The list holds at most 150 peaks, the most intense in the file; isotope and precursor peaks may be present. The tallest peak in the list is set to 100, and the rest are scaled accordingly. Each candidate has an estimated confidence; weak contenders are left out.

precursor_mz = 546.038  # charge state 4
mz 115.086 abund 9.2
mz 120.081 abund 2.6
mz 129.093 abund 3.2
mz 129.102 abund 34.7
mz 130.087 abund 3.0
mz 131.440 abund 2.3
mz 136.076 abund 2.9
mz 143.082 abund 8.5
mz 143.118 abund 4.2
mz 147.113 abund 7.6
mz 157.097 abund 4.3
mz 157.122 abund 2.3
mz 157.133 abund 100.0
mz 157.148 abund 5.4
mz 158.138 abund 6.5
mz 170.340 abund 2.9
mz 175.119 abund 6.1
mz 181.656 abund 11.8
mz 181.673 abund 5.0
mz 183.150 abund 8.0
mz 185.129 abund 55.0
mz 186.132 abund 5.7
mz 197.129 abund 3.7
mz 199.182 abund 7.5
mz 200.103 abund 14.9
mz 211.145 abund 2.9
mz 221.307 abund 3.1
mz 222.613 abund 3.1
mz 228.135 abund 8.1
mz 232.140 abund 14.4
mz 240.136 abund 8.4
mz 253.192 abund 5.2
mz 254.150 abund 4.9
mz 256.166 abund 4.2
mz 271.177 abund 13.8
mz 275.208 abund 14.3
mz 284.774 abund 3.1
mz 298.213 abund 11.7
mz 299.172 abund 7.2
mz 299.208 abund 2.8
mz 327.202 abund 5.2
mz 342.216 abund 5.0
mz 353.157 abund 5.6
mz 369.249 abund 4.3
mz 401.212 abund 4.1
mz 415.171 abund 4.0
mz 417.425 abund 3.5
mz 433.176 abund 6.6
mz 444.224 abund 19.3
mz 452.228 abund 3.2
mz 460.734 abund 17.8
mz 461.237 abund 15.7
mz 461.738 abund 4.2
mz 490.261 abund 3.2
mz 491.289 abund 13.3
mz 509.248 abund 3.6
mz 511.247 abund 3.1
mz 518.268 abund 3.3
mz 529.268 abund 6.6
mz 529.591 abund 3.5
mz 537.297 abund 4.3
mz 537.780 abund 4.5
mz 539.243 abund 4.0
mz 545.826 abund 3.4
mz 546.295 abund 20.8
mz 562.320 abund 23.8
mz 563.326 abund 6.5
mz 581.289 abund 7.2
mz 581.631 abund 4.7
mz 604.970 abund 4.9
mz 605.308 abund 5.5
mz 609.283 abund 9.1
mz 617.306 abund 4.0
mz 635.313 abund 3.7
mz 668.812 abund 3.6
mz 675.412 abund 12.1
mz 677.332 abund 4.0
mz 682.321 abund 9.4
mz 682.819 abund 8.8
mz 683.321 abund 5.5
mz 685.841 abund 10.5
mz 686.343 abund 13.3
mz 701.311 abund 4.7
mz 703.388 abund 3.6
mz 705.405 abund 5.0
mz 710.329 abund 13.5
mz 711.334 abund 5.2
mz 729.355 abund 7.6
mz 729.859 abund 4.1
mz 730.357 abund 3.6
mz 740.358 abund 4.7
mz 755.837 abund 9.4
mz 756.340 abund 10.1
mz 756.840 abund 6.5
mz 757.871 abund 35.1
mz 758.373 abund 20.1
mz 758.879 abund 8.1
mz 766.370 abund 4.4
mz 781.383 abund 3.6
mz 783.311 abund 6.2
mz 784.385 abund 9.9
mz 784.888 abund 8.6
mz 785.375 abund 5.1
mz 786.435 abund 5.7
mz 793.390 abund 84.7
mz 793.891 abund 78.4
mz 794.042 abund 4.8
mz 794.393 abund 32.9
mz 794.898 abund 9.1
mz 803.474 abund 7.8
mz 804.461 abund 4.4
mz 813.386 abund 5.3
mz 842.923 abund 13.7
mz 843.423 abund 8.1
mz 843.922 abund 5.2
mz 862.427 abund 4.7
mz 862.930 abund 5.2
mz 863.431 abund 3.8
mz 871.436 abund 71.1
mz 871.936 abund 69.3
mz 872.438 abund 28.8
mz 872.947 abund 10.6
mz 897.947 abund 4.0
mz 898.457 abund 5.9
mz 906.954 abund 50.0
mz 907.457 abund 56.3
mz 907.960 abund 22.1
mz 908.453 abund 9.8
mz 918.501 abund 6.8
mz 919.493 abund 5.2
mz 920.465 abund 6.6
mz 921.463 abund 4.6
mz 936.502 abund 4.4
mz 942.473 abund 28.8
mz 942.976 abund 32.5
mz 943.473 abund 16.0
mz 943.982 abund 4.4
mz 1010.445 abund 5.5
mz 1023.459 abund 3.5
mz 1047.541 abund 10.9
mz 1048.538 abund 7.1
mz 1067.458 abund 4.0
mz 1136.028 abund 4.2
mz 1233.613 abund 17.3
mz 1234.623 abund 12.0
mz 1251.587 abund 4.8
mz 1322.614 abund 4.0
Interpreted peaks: 115.086 internal-AA-CO, 129.102 y1-H2O+, 130.087 y1-NH3+, 143.082 internal-AA, 147.113 y1+, 157.097 internal-GV, 157.133 a2+, 158.138 a2+ iso1, 185.129 b2+, 186.132 b2+ iso1, 200.103 internal-AAG, 228.135 internal-AGV, 256.166 internal-IAA, 275.208 y2+, 298.213 b3+, 299.172 internal-AAGV, 353.157 internal-AGSH, 369.249 b4+, 491.289 y4+, 529.268 y14+++, 562.320 y5+, 563.326 y5+ iso1, 581.289 y16+++, 604.970 y17+++, 605.308 y17+++ iso1, 617.306 y10++, 675.412 y6+, 677.332 y11-NH3++, 685.841 y11++, 686.343 y11++ iso1, 729.355 y12++, 729.859 y12++ iso1, 730.357 y12++ iso2, 757.871 y13++, 758.373 y13++ iso1, 758.879 y13++ iso2, 784.385 y14-H2O++, 784.888 y14-H2O++ iso1, 786.435 y7-NH3+, 793.390 y14++, 793.891 y14++ iso1, 794.393 y14++ iso2, 794.898 y14++ iso3, 803.474 y7+, 842.923 y15++, 843.423 y15++ iso1, 843.922 y15++ iso2, 862.427 y16-H2O++, 862.930 y16-H2O++ iso1, 863.431 y16-H2O++ iso2, 871.436 y16++, 871.936 y16++ iso1, 872.438 y16++ iso2, 872.947 y16++ iso3, 897.947 y17-H2O++, 906.954 y17++, 907.457 y17++ iso1, 907.960 y17++ iso2, 918.501 y8+, 942.473 y18++, 942.976 y18++ iso1, 943.473 y18++ iso2, 943.982 y18++ iso3, 1047.541 y9+, 1048.538 y9+ iso1, 1233.613 y10+, 1234.623 y10+ iso1
Peptide: ALIAAGVAGSHWEDQLASEKK 99%
Modifications: none
Formula: C96H153N27O31
Bond coverage: 18 of 20
Residues the ladder does not order: A1-L2, S18-E19

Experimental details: Source organism: Mycobacterium tuberculosis H37Rv. Protein digestion was performed with trypsin. Run on Orbitrap Eclipse.